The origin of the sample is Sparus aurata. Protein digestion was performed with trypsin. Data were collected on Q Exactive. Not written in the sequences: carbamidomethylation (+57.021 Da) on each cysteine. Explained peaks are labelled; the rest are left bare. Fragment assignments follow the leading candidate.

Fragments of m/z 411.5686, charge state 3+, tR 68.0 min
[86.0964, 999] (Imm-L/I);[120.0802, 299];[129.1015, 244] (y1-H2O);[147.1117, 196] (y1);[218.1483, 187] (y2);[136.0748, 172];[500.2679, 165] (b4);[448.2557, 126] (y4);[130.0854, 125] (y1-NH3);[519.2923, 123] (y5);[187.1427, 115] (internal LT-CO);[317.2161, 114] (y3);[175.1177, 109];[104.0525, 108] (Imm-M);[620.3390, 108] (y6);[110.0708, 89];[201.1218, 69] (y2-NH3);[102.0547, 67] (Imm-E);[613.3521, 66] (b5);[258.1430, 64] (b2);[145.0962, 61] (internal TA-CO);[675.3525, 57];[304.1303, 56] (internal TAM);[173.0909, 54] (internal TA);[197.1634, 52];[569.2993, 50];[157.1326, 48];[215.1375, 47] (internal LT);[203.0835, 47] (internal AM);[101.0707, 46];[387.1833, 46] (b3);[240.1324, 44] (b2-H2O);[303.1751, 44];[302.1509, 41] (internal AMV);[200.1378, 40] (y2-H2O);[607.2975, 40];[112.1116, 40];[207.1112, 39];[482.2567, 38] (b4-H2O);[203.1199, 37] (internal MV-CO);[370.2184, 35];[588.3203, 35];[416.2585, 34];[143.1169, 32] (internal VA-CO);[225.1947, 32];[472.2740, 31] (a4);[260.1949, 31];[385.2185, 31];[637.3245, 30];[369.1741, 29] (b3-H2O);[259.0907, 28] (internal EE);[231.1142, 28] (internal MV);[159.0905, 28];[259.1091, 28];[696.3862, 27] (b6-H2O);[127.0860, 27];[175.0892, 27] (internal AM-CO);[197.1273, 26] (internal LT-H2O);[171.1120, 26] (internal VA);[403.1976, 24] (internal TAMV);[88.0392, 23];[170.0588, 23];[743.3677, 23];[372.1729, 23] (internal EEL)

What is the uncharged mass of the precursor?
(m/z − 1.00728) × 3 = 1231.684 Da.

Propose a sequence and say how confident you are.
KEELLTAMVAK [0.99]

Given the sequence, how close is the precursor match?
-0.5 ppm, based on a calculated m/z of 411.5688.

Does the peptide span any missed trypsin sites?
Count: 1. Location: after K1.

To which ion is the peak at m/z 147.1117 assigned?
Identity of m/z 147.1117: y1 - the last residue (K), charge 1+.